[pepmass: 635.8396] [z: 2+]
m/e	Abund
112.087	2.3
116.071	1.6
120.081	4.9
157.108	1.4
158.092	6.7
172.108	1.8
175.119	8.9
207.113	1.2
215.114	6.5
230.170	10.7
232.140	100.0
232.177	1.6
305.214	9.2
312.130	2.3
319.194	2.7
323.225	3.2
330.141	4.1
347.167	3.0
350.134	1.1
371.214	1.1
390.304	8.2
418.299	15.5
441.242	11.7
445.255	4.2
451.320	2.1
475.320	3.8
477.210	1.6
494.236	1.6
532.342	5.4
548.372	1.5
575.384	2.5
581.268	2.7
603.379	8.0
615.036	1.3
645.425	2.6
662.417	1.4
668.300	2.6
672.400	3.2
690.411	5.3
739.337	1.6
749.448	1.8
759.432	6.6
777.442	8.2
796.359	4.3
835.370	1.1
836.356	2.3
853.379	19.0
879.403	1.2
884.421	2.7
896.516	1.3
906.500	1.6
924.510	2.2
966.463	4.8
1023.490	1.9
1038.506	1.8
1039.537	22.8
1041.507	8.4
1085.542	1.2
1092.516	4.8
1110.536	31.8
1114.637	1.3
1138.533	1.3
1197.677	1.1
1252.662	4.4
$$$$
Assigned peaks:
- 175.12: y1 +R
- 232.14: y2 +G
- 347.17: y3 +D
- 494.24: y4 +F
- 581.27: y5 +S
- 668.30: y6 +S
- 739.34: y7 +A
- 796.36: y8 +G
- 853.38: y9 +G
- 418.30: b1 +(tmtpro)-L
- 475.32: b2 +G
- 532.34: b3 +G
- 603.38: b4 +A
- 690.41: b5 +S
- 777.44: b6 +S
- 924.51: b7 +F
- 1039.54: b8 +D
- 157.11: y1-H2O
- 158.09: y1-NH3
- 215.11: y2-NH3
- 330.14: y3-NH3
- 477.21: y4-NH3
- 835.37: y9-H2O
- 836.36: y9-NH3
- 672.40: b5-H2O
- 759.43: b6-H2O
- 906.50: b7-H2O
- 390.30: a1
- 575.38: a4
- 662.42: a5
- 749.45: a6
- 896.52: a7
- 350.13: internal SFD
- 112.09: imm. R-NH3
- 120.08: imm. F
- 305.21: tag ion
Proposed sequence: (tmtpro)-LGGASSFDGR - 0.99
Modified residues: a TMTpro tag on the N-terminus | Theoretical neutral mass: 1269.6638 Da | Explained intensity: 71% | Backbone bonds with an ion: 9 of 9 | From protein: Carboxylesterase 1F (Ces1f, Q91WU0) | Neutral mass: 1269.665 Da

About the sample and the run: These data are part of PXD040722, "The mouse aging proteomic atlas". Origin (species): Mus musculus. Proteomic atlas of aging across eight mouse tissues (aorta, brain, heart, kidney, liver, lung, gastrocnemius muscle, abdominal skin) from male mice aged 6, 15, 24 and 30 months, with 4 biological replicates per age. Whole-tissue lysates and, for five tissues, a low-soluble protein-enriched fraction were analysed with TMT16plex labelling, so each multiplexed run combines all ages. Sample conditions: strain: C57BL/6J; genotype: wild type; mixed in run: ages 6, 15, 24 and 30 months. The digesting enzyme was trypsin. Instrument for these spectra: Orbitrap Fusion Lumos.